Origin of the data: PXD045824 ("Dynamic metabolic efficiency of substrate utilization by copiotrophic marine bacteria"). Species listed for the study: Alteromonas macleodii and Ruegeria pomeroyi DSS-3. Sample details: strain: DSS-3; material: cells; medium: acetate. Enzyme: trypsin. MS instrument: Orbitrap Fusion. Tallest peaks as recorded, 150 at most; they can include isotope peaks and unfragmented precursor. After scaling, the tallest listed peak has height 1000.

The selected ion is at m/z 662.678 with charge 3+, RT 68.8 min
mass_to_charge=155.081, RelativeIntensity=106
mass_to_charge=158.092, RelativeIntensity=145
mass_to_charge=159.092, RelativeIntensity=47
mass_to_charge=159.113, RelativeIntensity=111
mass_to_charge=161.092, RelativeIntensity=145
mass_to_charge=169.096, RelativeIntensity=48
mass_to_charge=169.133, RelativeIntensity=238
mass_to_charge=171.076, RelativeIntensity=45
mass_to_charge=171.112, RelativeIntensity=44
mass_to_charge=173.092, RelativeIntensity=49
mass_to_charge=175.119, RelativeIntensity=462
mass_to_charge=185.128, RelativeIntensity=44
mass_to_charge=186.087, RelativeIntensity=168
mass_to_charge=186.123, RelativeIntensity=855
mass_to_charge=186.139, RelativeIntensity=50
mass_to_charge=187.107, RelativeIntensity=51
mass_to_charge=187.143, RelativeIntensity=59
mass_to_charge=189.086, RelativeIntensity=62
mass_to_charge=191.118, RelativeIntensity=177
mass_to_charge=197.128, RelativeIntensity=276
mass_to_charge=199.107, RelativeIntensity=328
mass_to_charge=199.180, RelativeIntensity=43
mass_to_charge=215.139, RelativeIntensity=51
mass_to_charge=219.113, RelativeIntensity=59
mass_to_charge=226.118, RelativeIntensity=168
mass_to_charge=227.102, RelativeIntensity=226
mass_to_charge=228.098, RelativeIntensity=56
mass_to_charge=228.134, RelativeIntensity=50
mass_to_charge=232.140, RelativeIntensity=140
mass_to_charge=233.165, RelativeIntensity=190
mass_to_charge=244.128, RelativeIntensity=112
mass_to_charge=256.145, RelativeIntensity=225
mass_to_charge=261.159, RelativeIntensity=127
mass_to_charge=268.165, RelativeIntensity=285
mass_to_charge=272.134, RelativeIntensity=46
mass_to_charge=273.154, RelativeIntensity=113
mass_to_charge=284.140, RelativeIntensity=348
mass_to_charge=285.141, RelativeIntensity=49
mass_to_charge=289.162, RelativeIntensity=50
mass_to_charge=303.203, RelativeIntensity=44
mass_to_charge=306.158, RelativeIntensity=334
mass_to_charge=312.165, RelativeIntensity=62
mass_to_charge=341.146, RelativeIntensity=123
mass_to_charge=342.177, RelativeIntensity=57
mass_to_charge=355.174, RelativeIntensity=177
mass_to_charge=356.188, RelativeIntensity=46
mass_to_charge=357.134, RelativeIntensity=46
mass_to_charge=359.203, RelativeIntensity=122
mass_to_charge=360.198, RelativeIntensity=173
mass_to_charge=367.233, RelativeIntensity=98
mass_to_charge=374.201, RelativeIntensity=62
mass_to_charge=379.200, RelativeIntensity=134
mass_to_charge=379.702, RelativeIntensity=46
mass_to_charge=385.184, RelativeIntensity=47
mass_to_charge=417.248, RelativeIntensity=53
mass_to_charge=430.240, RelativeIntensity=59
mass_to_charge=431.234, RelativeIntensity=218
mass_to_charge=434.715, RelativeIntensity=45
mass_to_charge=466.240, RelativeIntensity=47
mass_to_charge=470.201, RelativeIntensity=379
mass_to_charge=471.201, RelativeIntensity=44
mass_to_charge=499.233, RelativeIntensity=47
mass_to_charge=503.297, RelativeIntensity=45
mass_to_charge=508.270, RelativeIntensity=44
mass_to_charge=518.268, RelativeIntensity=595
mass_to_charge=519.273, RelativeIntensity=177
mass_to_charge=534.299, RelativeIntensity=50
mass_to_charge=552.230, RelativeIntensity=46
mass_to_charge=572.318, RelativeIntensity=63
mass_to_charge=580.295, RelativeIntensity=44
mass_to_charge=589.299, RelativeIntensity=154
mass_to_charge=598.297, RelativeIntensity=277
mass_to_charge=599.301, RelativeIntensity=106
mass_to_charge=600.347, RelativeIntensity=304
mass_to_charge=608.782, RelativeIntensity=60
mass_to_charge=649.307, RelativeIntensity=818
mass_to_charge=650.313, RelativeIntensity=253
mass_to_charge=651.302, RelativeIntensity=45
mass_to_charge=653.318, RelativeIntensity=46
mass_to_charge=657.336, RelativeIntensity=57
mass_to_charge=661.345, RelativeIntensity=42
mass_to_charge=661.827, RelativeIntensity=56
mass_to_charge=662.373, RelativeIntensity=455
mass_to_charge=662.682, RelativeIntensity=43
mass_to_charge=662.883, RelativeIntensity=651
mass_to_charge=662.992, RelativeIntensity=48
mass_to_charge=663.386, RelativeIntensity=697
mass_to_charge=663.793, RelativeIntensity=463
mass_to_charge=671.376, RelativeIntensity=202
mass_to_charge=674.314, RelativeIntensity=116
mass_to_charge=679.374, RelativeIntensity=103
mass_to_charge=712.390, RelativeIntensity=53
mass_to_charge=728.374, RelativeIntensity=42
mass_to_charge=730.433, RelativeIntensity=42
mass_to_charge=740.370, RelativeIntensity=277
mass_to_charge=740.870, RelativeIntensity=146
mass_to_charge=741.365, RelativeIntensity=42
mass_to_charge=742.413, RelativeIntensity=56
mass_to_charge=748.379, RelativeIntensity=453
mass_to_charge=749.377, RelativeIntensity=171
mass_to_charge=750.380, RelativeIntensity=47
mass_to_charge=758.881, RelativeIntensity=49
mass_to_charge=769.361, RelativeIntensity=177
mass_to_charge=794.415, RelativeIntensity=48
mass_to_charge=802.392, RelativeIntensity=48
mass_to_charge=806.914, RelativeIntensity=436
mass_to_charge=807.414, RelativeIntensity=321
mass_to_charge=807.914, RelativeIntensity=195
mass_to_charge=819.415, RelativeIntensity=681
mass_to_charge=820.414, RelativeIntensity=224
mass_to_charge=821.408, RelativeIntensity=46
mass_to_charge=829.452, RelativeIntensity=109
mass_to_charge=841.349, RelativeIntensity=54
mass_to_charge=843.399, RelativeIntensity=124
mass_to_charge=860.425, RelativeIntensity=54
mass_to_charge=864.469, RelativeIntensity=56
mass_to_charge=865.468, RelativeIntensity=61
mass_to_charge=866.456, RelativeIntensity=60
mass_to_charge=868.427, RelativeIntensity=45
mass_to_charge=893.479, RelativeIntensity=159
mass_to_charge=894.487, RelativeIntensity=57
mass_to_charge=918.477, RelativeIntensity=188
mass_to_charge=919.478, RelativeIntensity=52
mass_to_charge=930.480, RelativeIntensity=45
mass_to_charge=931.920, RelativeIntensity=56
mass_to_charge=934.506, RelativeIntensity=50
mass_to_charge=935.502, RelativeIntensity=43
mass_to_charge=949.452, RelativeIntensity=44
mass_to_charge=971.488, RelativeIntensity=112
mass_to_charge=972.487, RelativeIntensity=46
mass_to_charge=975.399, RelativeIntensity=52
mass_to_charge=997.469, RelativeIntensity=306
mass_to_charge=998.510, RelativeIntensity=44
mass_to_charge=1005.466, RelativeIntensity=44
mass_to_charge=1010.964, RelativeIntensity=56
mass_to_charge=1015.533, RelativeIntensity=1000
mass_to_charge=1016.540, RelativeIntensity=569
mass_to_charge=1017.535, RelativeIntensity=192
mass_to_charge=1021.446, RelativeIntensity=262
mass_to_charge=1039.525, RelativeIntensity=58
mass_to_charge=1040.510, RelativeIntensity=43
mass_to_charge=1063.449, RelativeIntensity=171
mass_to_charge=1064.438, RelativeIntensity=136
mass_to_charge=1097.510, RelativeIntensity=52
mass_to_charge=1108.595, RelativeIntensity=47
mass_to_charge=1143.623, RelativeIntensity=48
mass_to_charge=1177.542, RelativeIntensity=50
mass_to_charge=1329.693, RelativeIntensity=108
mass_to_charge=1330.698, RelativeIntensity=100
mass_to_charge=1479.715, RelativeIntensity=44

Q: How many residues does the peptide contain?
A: Residue count: 20.

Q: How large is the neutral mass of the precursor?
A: By the relation M = (m/z − 1.00728) × 3, M is 1985.012 Da.

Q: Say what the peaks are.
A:
- 175.12: y1 +R
- 232.14: y2 +G
- 289.16: y3 +G
- 360.20: y4 +A
- 431.23: y5 +A
- 518.27: y6 +S
- 649.31: y7 +M
- 748.38: y8 +V
- 819.42: y9 +A
- 918.48: y10 +V
- 1015.53: y11 +P
- 508.27: y11(2+)
- 1143.62: y12 +K
- 572.32: y12(2+)
- 1329.69: y14 +AD
- 806.91: y16(2+) +PW
- 189.09: b2 +TS
- 374.20: b4 +GK
- 657.34: b6 +PW
- 728.37: b7 +A
- 843.40: b8 +D
- 971.49: b9 +K
- 158.09: y1-17
- 272.13: y3-17
- 802.39: y9-17
- 998.51: y11-17
- 171.08: b2-18
- 228.10: b3-18
- 356.19: b4-18
- 161.09: a2
- 662.68: p(3+)
- 186.09: AGG internal
- 268.17: PVA internal
- 273.15: SGK internal
- 355.17: PWA internal
- 367.23: PVAV internal
- 470.20: PWAD internal
- 598.30: PWADK internal
- 159.09: immonium W
- 471.20: PWAD internal iso1
- 519.27: y6 iso1
- 599.30: PWADK internal iso1
- 650.31: y7 iso1
- 749.38: y8 iso1
- 750.38: y8 iso2
- 807.41: y16(2+) iso1
- 807.91: y16(2+) iso2
- 820.41: y9 iso1
- 919.48: y10 iso1
- 972.49: b9 iso1
- 1016.54: y11 iso1
- 1017.54: y11 iso2
- 1330.70: y14 iso1

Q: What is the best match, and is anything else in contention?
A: TSGKPWADKPVAVMSAAGGR
Reliability: 99%

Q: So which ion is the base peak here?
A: The ion observed at m/z 1015.533 is y11. It represents the last 11 residues (PVAVMSAAGGR), charge 1+.

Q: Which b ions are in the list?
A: b2, b4, b6, b7, b8 and b9.

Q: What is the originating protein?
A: NADPH-dependent FMN reductase domain protein (SPO3573, Q5LMJ0, Ruegeria pomeroyi), residues 97 to 116.